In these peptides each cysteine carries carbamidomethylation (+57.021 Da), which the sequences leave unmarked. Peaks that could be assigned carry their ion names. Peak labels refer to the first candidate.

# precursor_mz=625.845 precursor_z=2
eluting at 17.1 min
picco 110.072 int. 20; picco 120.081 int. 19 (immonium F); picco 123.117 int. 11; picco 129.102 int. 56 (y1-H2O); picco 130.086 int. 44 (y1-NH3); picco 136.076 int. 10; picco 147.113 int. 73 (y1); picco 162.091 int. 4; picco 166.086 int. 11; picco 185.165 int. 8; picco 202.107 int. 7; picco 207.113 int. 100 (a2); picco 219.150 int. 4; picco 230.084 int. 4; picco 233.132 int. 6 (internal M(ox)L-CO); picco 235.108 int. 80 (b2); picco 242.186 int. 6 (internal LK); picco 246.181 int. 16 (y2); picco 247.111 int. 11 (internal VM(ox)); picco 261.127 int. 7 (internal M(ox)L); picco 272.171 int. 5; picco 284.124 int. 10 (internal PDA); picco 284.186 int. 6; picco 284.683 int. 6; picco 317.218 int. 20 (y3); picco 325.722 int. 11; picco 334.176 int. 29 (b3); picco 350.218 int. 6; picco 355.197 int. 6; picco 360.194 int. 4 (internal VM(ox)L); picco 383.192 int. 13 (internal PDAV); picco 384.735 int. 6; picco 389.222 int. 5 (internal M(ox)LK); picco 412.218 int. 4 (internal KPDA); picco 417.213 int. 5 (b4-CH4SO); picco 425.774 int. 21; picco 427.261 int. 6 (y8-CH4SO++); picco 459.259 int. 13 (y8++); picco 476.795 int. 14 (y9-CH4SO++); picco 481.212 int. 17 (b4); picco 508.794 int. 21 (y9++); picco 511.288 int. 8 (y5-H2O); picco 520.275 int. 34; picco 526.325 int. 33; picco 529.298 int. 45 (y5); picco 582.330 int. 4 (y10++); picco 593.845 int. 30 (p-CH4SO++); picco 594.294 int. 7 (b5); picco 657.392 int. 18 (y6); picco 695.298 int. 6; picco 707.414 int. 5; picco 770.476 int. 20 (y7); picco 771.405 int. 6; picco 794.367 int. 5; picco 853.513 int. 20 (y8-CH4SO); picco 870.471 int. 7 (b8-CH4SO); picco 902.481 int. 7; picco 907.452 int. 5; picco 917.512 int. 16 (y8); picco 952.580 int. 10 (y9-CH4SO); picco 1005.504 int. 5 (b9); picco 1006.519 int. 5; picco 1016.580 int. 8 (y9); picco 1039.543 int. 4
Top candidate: SFVM(ox)LKPDAVK (firm)
Modifications: oxidation on M4; Calculated monoisotopic mass: 1249.6740 Da; Cleavages seen: 9 of 10; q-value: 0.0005; Protein: Nucleoside diphosphate kinase (ndk, O26358); Protein positions: 4-14; Observed mass: 1249.675 Da; Order not shown by the fragments: P7-D8
Probably mixed in: LVHEDIAEVVK, 2+, precursor 626.35. Ions: b3 350.218, y8 902.481, b8 907.452, b9 1006.519, y9 1039.543

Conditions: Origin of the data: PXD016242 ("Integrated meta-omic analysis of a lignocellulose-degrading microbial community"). Recorded for this sample: organism: SEM1b microbial consortium (Ruminiclostridium thermocellum, Coprothermobacter proteolyticus, Methanothermobacter thermautotrophicus and others); material: cells from culture; medium: spruce cellulose medium; time: 13 h. Proteins were proteolysed with trypsin. Spectra were acquired by HCD fragmentation; the instrument was Q Exactive.